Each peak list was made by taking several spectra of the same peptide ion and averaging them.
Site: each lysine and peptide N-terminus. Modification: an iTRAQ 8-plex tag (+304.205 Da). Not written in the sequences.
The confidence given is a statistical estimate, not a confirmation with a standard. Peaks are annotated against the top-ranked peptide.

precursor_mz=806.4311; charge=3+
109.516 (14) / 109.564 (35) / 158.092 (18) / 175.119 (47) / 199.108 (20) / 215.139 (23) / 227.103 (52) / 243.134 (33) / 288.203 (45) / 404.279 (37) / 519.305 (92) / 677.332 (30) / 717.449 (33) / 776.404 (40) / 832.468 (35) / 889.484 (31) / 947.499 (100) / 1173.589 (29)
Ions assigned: 175.119 is y1, 288.203 is y2, 677.332 is y5, 776.404 is y6, 889.484 is y7, 404.279 is b1, 519.305 is b2, 717.449 is b4, 832.468 is b5, 947.499 is b6, 1173.589 is b8, 158.092 is y1-NH3, 199.108 is internal PE-CO, 215.139 is internal EL-CO, 227.103 is internal PE, 243.134 is internal EL
Putative peptide: VDVVDDPELLELVEMELR
Confidence: 0.99
PTMs: only the fixed ones; Calculated monoisotopic mass: 2416.2714 Da; Bonds covered: 11 of 17; From protein: Elongation factor Tu, mitochondrial (TUFA, Q9ZT91); Location: 193-210; Residues the ladder does not order: P7-E8, L9-E11, E14-E16

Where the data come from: The specimen is from Arabidopsis thaliana. Dissociation method: HCD.